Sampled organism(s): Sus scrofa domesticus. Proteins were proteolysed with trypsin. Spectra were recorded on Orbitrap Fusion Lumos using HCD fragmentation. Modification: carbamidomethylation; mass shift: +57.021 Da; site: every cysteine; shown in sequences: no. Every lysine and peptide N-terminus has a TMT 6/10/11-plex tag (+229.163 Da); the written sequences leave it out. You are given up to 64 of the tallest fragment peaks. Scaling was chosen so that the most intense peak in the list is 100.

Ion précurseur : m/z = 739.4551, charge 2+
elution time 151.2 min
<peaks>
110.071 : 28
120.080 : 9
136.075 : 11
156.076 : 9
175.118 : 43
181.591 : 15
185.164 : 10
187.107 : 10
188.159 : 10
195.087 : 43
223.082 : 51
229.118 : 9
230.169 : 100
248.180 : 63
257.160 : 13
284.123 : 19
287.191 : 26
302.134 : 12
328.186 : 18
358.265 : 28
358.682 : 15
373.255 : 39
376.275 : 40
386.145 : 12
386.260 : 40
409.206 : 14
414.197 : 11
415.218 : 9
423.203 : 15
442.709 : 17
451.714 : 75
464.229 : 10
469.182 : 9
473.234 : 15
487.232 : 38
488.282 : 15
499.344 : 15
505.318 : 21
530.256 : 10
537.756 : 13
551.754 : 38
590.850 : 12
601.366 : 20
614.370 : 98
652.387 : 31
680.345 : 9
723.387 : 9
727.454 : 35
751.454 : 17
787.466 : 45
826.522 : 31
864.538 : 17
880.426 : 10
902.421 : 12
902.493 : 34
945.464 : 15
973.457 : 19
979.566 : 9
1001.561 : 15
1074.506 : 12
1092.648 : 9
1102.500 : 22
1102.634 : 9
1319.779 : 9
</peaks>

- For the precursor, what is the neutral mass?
  Take the m/z, subtract 1.00728, multiply what remains by 2, and you get 1476.896 Da.

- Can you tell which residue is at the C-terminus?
  K = lysine.

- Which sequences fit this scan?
  #1 GVIDLVFEK: very strong

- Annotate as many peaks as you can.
  120.080	Imm-F
230.169	intact tag
287.191	b(1)
328.186	VID internal
358.265	a(2)
376.275	y(1)
386.260	b(2)
499.344	b(3)
505.318	y(2)
614.370	b(4)
652.387	y(3)
727.454	b(5)
751.454	y(4)
826.522	b(6)
864.538	y(5)
979.566	y(6)
1092.648	y(7)
1102.634	b(8)